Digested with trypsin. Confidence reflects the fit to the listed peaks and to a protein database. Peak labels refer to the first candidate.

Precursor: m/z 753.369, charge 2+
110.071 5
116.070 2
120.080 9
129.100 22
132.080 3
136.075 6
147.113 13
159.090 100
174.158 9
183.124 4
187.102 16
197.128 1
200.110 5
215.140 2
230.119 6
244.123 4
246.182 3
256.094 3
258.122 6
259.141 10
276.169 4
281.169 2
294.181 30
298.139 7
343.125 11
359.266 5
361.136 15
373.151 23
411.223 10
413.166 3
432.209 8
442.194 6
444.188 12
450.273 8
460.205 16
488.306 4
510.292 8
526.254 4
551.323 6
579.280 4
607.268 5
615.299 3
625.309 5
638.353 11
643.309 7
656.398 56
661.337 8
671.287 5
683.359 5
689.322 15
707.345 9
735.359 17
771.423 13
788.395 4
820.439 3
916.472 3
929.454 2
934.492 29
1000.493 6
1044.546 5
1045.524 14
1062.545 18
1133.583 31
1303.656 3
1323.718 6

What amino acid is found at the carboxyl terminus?
K = lysine.

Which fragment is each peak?
y1+ +K 147.113, y2+ +V 246.182, y3+ +L 359.266, y4+ +E 488.306, y6+ +PA 656.398, y7+ +D 771.423, y8+ +Y 934.492, y9+ +Q 1062.545, y10+ +A 1133.583, b3+ +DAW 373.151, b4+ +A 444.188, y8-H2O+ 916.472, y9-H2O+ 1044.546, y9-NH3+ 1045.524, AW internal 258.122, PAE internal 298.139, PAEL internal 411.223, DPAE internal 413.166, PAELV internal 510.292, Y immonium 136.075, W immonium 159.090

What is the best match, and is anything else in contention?
#1 DAWAQYDPAELVK, confident, 99%